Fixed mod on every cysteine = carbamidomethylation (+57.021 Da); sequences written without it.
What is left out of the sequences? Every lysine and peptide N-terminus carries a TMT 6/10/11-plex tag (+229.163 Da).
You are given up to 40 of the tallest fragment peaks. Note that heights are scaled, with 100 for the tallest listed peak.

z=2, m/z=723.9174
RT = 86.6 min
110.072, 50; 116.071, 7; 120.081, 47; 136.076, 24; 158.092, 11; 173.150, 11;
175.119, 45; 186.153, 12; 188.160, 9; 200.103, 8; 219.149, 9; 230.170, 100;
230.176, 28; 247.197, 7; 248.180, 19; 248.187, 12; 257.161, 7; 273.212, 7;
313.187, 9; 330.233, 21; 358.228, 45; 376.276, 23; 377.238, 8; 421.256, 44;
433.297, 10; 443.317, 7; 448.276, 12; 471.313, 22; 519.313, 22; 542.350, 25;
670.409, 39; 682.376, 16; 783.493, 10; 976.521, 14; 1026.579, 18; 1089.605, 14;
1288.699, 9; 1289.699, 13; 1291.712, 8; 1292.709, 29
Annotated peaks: 175.119 y1 +R, 421.256 y3 +FV, 976.521 y8, 1089.605 y9 +I, 358.228 b1 +Q, 471.313 b2 +I, 542.350 b3 +A, 670.409 b4 +Q, 783.493 b5 +L, 1026.579 b7 +QD, 158.092 y1-NH3, 257.161 y2-NH3, 330.233 a1, 443.317 a2, 200.103 internal AQ, 313.187 internal IAQ, 120.081 immonium F, 230.170 tag ion
Assignment: QIAQLQDFVR
Match confidence: 99%
Modifications: only the fixed ones
Molecular formula: C62[13C]4H108N17[15N]O18
Calculated mass: 1445.8194 Da
Share of listed intensity explained: 58%
Backbone bonds with an ion: 7 of 9
Measured neutral mass: 1445.820 Da
Order taken from the database: Q6-D7, F8-V9

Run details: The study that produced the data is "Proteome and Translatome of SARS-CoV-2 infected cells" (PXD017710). Sample from Homo sapiens. Protease for the digest: trypsin. Measured on Q Exactive HF (HCD).